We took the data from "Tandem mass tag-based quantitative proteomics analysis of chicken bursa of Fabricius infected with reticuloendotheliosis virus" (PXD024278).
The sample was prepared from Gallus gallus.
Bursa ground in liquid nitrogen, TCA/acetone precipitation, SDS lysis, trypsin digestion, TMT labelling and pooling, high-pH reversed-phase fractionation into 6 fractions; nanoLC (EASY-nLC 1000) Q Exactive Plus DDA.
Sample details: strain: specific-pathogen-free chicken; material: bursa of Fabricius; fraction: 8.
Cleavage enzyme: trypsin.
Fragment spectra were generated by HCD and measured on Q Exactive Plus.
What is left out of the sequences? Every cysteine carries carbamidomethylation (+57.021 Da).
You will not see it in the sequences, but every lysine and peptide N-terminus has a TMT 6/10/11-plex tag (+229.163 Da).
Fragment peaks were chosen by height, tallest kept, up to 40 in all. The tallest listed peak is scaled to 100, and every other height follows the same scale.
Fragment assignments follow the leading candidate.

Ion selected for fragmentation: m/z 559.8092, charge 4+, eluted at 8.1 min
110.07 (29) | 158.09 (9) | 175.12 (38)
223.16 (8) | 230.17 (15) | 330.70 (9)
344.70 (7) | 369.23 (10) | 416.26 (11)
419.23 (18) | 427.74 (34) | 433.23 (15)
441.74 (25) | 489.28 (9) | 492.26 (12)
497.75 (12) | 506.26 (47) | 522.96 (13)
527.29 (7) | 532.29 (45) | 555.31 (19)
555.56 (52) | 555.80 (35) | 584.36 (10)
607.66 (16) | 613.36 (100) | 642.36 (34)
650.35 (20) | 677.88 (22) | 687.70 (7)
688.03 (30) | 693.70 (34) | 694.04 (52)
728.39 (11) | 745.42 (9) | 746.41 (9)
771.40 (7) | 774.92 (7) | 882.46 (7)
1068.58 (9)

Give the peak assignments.
y1 (175.12) | y3 (416.26) | y5 (642.36) | y6 (771.40) | y8^2 (613.36) | y9^2 (677.88) | y10^2 (746.41) | y11^2 (774.92) | b4^2 (344.70) | b5 (745.42) | b6 (882.46) | b6^2 (441.74) | b7^2 (506.26) | b9^3 (489.28) | b10^3 (532.29) | b12^3 (607.66) | b13^3 (650.35) | y1-NH3 (158.09) | y4-H2O (527.29) | b5-NH3 (728.39) | b6-NH3^2 (433.23) | b7-NH3^2 (497.75) | precursor-H2O^4 (555.31) | precursor-NH3^4 (555.56) | internal EPK (584.36) | immonium H (110.07) | tag ion (230.17) | precursor-NH3^4 13C (555.80)

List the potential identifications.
{"RSSQGHEPKEPEQLR": "99%"}

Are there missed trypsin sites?
2 missed: after R1 and K9.

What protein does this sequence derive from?
Heteroous nuclear ribonucleoprotein A3 (HNRNPA3, A0A8V0ZQZ3), residues 19 to 33.